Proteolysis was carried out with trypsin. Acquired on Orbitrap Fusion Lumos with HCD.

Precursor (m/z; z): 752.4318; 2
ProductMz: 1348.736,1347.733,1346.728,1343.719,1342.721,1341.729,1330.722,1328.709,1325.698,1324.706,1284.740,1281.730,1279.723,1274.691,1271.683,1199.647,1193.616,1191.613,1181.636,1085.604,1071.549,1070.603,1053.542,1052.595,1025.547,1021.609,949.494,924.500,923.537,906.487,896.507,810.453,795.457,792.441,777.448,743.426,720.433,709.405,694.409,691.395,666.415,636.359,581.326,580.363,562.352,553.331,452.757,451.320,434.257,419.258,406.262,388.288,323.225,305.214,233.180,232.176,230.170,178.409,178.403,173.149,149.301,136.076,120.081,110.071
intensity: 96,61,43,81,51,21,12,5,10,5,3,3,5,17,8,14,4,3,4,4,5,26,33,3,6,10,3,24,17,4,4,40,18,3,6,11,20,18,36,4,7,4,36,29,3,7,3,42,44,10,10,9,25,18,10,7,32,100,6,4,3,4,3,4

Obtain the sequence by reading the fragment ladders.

Converting the precursor at m/z 752.4318 (2+) to neutral mass gives 1502.849 Da.

Take water plus a proton (19.018) as the start and read the y series from the C-terminus:
y1 451.320: +432.302 = K(+304.21)
y2 580.363: +129.043 = E
y3 709.405: +129.042 = E
y4 810.453: +101.048 = T
y5 923.537: +113.084 = L/I
y6 1070.603: +147.066 = F
Difference between MH+ and the last y ion: 433.25 = E with the terminal +304.21

b series, read from the N-terminus, starting from a proton (1.007):
b1 434.257: +433.250 = E with the terminal +304.21
b2 581.326: +147.069 = F
b3 694.409: +113.083 = L/I
b4 795.457: +101.048 = T
b5 924.500: +129.043 = E
b6 1053.542: +129.042 = E
(MH+ - H2O) less the final b ion: 432.30 = K(+304.21)

It matches (+304.21)-EFLTEEK(+304.21), which is 1502.848 Da by calculation. The ladders do not distinguish L from I.

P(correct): 99%
Fragment matches:
immonium F: 120.081
intact tag: 305.214
a1: 406.262
b1: 434.257
y1: 451.320
a2: 553.331
y2-H2O: 562.352
y2: 580.363
b2: 581.326
a3: 666.415
y3-H2O: 691.395
b3: 694.409
y3: 709.405
p-H2O++: 743.426
b4-H2O: 777.448
y4-H2O: 792.441
b4: 795.457
y4: 810.453
a5: 896.507
b5-H2O: 906.487
y5: 923.537
b5: 924.500
a6: 1025.547
y6-H2O: 1052.595
b6: 1053.542
y6: 1070.603